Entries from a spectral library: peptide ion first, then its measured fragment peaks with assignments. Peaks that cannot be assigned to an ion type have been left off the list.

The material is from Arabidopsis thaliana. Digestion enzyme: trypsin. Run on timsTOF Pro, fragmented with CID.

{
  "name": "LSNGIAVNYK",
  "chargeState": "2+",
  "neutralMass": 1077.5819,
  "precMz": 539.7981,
  "ms2": [[285.16,38,"int(NGI)"],[310.18,96,"y2"],[344.20,38,"a4"],[354.18,63,"b4-H2O"],[355.17,54,"b4-NH3"],[372.19,81,"b4"],[424.22,531,"y3"],[505.28,28,"y4-H2O"],[506.27,42,"y4-NH3"],[523.30,340,"y4"],[577.31,186,"y5-NH3"],[594.33,999,"y5"],[707.42,170,"y6"],[764.44,468,"y7"],[861.46,160,"y8-NH3"],[878.48,420,"y8"],[965.52,441,"y9"]]
}
Est. probability: 99%

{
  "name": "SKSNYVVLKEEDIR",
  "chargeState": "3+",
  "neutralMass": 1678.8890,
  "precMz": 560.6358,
  "ms2": [[216.14,83,"b2"],[242.19,48,"int(LK)"],[288.21,418,"y2"],[365.15,201,"int(SNY)"],[464.22,139,"int(SNYV)"],[531.64,90,"y13³⁺"],[532.28,130,"y4"],[563.25,69,"b5-NH3"],[580.28,101,"b5"],[632.36,87,"y10²⁺"],[661.32,524,"y5"],[661.34,163,"b6-H2O"],[679.35,152,"b6"],[689.39,63,"y11²⁺"],[750.43,100,"a7"],[760.41,87,"b7-H2O"],[778.42,87,"b7"],[789.42,552,"y6"],[891.50,50,"b8"],[902.51,392,"y7"],[1001.58,318,"y8"],[1464.79,999,"y12"],[1679.92,790,"precursor"]]
}
Est. probability: 99%